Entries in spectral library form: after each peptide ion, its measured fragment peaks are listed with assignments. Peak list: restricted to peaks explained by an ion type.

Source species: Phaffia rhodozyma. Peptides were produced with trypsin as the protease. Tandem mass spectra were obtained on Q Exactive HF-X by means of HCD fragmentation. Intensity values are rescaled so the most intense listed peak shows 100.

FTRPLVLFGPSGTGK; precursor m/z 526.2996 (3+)
120.081 <100> F immonium
129.102 <16> y(1)-H2O+
147.113 <17> y(1)+
204.134 <11> y(2)+
273.648 <17> y(6)++
362.203 <11> y(4)+
449.236 <8> y(5)+
546.288 <26> y(6)+
603.310 <50> y(7)+
615.361 <21> b(5)+
686.436 <16> a(6)+
714.427 <56> b(6)+
750.378 <32> y(8)+
799.518 <10> a(7)+
827.513 <29> b(7)+
Posterior probability: 99%